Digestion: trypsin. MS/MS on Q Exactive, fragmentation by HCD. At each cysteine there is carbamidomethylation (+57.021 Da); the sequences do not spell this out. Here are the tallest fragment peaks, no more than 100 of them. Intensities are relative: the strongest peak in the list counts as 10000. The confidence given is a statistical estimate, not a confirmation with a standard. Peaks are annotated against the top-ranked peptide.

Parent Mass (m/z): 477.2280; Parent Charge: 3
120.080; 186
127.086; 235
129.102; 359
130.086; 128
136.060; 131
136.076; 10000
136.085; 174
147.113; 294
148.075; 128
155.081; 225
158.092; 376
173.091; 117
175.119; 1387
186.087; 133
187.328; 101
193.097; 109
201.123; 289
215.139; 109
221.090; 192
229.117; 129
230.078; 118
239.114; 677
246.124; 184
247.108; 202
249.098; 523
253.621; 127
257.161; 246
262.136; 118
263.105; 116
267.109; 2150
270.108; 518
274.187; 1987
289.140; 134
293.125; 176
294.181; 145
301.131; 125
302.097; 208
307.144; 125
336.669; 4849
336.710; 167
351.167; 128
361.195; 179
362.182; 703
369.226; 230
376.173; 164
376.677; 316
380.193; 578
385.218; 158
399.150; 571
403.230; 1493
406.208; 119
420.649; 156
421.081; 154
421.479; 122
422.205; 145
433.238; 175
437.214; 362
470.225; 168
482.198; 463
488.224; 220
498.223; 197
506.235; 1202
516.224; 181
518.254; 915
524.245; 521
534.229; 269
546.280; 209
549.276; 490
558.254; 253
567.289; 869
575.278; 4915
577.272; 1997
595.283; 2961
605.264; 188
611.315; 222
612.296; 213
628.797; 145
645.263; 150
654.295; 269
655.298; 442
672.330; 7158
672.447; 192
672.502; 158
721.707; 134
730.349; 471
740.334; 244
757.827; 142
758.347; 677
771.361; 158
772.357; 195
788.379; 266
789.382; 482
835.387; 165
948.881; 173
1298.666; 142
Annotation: y1 +R (175.119) | y2 +V (274.187) | y3 +E (403.230) | y4 +D (518.254) | y5 +G (575.278) | y6 +P (672.330) | y6 2+ (336.669) | y7 +Y (835.387) | b2 +HE (267.109) | b3 +I (380.193) | b4 +G (437.214) | b5 +S (524.245) | b6 +A (595.283) | b7 +Y (758.347) | y1-NH3 (158.092) | y2-NH3 (257.161) | y3-H2O (385.218) | y5-NH3 (558.254) | y6-NH3 (655.298) | y9-H2O 2+ (488.224) | b2-H2O (249.098) | b3-H2O (362.182) | b5-H2O (506.235) | b5-H2O 2+ (253.621) | b6-H2O (577.272) | b6-H2O 2+ (289.140) | b7-H2O (740.334) | a2 (239.114) | a6 (567.289) | a7 (730.349) | internal-PG-CO (127.086) | internal-PG (155.081) | internal-EV-CO (201.123) | internal-EV (229.117) | internal-PGD (270.108) | internal-GDE (302.097) | internal-PGDE (399.150) | imm. Y (136.076)
Ranking:
1. HEIGSAYPGDEVR (prob. 0.99)
Theoretical neutral mass: 1428.6634 Da | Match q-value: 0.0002 | Residues whose order the peaks leave open: H1-E2